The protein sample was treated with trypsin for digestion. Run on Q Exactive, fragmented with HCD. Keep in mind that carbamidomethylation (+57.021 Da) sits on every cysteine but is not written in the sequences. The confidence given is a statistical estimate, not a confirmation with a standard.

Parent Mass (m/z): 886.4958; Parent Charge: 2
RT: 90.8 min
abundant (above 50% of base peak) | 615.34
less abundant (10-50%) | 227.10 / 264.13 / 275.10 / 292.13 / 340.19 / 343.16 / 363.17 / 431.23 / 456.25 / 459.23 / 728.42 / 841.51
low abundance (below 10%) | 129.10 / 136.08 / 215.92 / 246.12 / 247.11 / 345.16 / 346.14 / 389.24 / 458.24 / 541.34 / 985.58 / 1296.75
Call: QYAILNDILLPELEK
Posterior probability: 99%
Monoisotopic mass: 1770.9768 Da; Error: +0.2 ppm; Intensity explained: 87%; Cleavages seen: 7 of 14
Explained peaks: y1-H2O at 129.10; immonium Y at 136.08; internal PE at 227.10; a2 at 264.13; b2-NH3 at 275.10; b2 at 292.13; internal LPE at 340.19; internal LND at 343.16; b3-H2O at 345.16; b3-NH3 at 346.14; b3 at 363.17; y3 at 389.24; internal ILND at 456.25; b4-H2O at 458.24; b4-NH3 at 459.23; y5 at 615.34; y6 at 728.42; y7 at 841.51; y11 at 1296.75